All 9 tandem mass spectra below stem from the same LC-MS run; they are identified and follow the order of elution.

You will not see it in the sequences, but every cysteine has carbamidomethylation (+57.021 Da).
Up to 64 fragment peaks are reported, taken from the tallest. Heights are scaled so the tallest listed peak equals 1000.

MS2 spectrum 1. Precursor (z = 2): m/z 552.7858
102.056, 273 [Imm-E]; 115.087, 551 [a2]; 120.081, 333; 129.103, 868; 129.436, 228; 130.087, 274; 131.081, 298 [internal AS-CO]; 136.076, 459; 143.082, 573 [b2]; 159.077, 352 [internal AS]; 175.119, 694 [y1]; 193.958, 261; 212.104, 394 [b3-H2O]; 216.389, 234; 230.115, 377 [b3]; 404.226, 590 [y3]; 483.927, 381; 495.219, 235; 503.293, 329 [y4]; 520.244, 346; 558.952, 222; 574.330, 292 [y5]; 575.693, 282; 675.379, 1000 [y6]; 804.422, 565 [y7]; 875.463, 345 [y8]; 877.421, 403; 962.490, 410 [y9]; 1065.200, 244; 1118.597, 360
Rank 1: AASAETAVTQR
Probability: 0.99
Formula: C44H77N15O18 | Theoretical neutral mass: 1103.5571 Da | Stretches of unproven order: T9-Q10

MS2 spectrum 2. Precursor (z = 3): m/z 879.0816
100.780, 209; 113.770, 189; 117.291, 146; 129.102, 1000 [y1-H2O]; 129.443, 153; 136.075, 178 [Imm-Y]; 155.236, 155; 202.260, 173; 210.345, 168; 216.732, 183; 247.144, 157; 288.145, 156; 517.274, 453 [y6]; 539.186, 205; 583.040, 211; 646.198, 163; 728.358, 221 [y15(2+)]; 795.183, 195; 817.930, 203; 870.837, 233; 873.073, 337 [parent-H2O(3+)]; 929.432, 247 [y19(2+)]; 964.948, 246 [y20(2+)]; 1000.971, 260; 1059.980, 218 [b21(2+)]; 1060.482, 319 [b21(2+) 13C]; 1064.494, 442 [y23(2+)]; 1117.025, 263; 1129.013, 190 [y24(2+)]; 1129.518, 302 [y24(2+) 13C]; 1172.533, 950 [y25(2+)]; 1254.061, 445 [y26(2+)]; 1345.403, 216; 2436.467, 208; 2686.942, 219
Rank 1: KYSEGAAAGTEDAERAPVEADAGGGQK
Probability: 0.90
Formula: C108H171N33O44 | Theoretical neutral mass: 2634.2158 Da | Stretches of unproven order: G5-A7, G9-D12, A13-D21, A22-K27

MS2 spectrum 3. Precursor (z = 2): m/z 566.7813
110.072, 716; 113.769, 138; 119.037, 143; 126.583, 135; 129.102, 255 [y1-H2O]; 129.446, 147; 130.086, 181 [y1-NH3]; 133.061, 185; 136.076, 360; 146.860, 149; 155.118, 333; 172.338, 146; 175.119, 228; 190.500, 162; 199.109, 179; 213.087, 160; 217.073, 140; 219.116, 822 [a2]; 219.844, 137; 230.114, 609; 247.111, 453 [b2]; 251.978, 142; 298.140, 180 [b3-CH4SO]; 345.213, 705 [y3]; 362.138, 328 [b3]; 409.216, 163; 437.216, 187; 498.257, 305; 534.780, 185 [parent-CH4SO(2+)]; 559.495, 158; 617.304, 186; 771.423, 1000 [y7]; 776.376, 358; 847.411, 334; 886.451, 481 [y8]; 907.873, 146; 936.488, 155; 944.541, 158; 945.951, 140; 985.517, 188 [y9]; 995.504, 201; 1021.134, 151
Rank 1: M(ox)VDPSIEPTK
Probability: 0.90
Formula: C48H81N11O18S | Theoretical neutral mass: 1131.5482 Da | Stretches of unproven order: P4-E7, P8-K10

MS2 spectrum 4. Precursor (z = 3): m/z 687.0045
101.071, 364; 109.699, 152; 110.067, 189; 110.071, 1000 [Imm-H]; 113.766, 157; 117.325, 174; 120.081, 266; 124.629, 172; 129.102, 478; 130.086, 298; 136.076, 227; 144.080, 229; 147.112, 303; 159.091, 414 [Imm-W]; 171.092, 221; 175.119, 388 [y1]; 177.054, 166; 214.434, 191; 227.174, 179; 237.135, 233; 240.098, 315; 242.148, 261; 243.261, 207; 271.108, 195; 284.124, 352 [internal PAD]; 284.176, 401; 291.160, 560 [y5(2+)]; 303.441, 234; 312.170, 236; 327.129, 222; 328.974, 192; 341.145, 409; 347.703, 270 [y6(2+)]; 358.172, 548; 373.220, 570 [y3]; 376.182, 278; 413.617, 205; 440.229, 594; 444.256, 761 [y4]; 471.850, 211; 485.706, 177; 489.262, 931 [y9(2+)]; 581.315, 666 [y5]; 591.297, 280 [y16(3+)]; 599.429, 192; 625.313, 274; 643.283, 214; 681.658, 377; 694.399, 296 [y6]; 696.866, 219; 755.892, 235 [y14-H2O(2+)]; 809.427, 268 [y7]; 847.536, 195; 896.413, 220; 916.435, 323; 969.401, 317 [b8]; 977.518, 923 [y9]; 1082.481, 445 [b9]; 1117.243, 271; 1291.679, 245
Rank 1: WTNEHTAELPADLHAPTR
Probability: 0.90
Formula: C90H135N27O29 | Theoretical neutral mass: 2057.9919 Da | Stretches of unproven order: W1-T2, N3-E8, P10-A11, P16-T17

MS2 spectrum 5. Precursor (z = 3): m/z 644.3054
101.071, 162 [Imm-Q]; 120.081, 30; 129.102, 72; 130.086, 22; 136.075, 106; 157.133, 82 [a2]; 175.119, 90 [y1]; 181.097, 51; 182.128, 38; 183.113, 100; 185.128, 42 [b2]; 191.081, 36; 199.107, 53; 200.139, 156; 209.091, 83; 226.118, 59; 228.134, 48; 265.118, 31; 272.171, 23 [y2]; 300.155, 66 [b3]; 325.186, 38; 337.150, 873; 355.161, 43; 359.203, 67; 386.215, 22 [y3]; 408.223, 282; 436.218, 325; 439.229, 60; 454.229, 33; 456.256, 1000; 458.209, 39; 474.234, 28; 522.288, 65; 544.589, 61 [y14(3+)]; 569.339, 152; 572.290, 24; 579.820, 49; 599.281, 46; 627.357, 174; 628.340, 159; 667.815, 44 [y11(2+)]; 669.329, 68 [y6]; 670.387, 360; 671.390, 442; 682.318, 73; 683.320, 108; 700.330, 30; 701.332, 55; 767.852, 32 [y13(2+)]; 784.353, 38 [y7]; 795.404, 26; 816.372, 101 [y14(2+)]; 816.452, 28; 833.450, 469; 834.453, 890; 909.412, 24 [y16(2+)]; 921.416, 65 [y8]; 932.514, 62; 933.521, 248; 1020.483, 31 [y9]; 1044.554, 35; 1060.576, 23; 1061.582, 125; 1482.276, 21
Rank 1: IADPAEWQVHDGPENPR
Probability: 0.90
Formula: C84H123N25O28 | Theoretical neutral mass: 1929.8969 Da | Stretches of unproven order: A5-E6, W7-Q8, G12-E14
Likely also present: EPQVYTLPPSR, 2+, precursor 643.84. Ions: 355.161 -> b3, 359.203 -> y3, 454.229 -> b4, 456.256 -> y4, 569.339 -> y5, 670.387 -> y6, 833.450 -> y7, 932.514 -> y8, 1060.576 -> y9

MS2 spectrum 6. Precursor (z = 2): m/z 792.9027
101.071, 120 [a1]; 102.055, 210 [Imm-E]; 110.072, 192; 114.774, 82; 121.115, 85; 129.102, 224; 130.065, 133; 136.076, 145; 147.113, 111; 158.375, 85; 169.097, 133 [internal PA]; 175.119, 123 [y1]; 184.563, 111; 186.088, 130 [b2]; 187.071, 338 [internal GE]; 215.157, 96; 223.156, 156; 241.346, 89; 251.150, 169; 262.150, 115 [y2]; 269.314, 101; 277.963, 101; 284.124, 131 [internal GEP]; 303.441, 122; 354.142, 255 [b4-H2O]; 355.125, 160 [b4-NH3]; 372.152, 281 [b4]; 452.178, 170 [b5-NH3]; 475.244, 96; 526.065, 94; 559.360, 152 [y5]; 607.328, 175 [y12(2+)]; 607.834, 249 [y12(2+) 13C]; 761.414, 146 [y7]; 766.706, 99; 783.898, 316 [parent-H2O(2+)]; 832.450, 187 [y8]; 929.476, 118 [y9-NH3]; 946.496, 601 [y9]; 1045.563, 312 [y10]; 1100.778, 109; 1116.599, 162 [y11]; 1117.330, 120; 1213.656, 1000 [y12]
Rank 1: QGGEPAVNASDLIASR
Probability: 0.99
Formula: C65H109N21O25 | Theoretical neutral mass: 1583.7903 Da | Stretches of unproven order: Q1-G2, G3-E4, S10-D11, L12-A14

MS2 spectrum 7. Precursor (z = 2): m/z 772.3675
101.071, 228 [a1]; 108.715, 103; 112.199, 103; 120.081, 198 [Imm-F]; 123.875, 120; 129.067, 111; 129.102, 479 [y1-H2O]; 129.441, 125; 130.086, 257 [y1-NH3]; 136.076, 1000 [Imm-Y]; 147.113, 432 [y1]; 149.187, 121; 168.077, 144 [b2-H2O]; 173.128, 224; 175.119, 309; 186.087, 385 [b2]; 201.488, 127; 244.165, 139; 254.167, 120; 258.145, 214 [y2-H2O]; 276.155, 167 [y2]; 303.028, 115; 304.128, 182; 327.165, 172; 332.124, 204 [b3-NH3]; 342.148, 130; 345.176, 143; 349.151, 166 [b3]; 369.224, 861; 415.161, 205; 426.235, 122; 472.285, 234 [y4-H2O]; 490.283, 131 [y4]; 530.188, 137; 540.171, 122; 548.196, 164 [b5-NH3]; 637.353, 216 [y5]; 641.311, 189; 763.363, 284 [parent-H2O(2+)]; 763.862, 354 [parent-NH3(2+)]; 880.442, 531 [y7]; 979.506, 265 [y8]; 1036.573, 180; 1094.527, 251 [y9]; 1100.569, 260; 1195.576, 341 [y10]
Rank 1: QGYTDVDQFTLEK
Probability: 0.99
Formula: C68H102N16O25 | Theoretical neutral mass: 1542.7202 Da | Stretches of unproven order: Q1-G2, D7-Q8, T10-L11

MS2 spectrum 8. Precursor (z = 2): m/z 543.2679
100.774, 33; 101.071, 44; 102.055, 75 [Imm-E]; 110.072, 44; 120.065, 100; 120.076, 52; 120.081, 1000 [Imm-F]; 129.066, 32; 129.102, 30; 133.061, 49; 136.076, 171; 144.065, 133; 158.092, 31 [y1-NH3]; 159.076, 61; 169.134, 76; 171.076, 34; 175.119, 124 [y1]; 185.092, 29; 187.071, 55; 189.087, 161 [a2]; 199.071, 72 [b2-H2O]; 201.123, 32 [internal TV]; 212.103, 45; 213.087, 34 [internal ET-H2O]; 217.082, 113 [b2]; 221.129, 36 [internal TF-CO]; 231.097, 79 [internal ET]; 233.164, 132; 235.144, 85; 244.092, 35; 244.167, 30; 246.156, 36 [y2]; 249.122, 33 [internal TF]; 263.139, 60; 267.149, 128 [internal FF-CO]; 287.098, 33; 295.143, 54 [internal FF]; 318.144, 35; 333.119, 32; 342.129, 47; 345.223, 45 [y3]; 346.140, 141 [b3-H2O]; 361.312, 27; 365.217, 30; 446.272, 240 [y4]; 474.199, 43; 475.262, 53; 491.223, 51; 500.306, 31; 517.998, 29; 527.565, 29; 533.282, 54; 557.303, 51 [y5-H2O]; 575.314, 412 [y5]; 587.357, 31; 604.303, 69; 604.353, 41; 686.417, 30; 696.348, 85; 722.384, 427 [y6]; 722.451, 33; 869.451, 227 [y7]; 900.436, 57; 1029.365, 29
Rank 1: DTFFETVAR
Probability: 0.99
Formula: C49H72N12O16 | Theoretical neutral mass: 1084.5189 Da | Stretches of unproven order: D1-T2
Likely also present: DAGFYWATR, 2+, precursor 543.75. Ions: 187.071 -> b2, 244.092 -> b3, 533.282 -> y4, 696.348 -> y5, 900.436 -> y7

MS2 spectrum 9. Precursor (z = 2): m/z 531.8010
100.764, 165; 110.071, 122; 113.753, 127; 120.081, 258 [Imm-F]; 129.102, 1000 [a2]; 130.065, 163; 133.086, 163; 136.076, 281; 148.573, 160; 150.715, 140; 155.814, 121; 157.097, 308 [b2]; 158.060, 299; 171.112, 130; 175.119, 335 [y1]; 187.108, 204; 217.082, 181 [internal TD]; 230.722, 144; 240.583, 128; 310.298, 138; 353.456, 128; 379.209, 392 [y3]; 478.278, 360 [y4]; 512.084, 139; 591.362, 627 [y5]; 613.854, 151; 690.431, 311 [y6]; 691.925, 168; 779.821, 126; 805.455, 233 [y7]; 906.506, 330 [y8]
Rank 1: GVTDVIVGFR
Probability: 0.99
Formula: C48H79N13O14 | Theoretical neutral mass: 1061.5869 Da | Stretches of unproven order: G1-V2, G8-F9

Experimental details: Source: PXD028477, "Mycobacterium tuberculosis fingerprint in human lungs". Organisms in this study: Homo sapiens and Mycobacterium tuberculosis H37Rv. The peptides result from digestion with trypsin. The instrument used was Q Exactive HF-X.